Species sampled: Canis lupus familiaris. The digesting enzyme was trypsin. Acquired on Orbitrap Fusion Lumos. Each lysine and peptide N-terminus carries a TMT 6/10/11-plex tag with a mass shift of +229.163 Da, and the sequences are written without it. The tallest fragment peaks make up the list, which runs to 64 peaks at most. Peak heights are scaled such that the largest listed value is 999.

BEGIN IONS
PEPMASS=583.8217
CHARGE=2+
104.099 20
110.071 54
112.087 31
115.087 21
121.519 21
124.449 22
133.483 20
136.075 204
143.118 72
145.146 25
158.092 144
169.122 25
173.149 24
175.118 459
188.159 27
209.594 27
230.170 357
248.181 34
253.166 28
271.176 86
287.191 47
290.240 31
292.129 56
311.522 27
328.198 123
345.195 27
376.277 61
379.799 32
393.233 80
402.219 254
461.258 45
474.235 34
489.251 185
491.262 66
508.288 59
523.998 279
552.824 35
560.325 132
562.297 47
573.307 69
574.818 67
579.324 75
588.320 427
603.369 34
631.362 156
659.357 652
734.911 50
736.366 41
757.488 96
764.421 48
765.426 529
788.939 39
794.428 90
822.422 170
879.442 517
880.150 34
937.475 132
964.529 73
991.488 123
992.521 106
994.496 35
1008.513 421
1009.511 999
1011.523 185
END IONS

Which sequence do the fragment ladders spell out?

The precursor at m/z 583.8217 with charge 2+ has a neutral mass of 1165.629 Da.

The y series is read from the C-terminus and starts from water plus a proton (19.018):
y1 175.118: +156.100 = R
y? 508.288: +333.170 = an unread stretch
y? 579.324: +71.036 = A
y? 765.426: +186.102 = a gap that could be S + V
Whole peptide (MH+) minus the last y ion: 401.21 = a gap that could be D + G, after taking off the terminal +229.16

b ladder, read from the N-terminal end, beginning with a proton (1.007):
b1 287.191: +286.184 = G with the terminal +229.16
b2 402.219: +115.028 = D
b3 489.251: +87.032 = S
b4 588.320: +99.069 = V
b5 659.357: +71.037 = A
b6 822.422: +163.065 = Y
b7 879.442: +57.020 = G
b8 992.521: +113.079 = L/I
Delta (MH+ - H2O - last b): 156.10 = R

The matching sequence is GDSVAYGLR, which has a calculated mass of 1165.629 Da. Telling L from I takes more than these masses.

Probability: 99%
Assignments: 659.36 b5, 765.43 y7, 879.44 b7, 175.12 y1, 588.32 b4, 230.17 tag ion, 402.22 b2, 136.08 immonium Y, 489.25 b3, 822.42 b6, 631.36 a5, 158.09 y1-NH3, 560.33 a4, 328.20 y3-NH3, 992.52 b8, 794.43 a6, 271.18 y2-NH3, 579.32 y5, 964.53 a8, 574.82 precursor-H2O²⁺, 491.26 y4-NH3, 508.29 y4, 292.13 internal AYG, 287.19 b1, 562.30 y5-NH3, 461.26 a3, 112.09 immonium R-NH3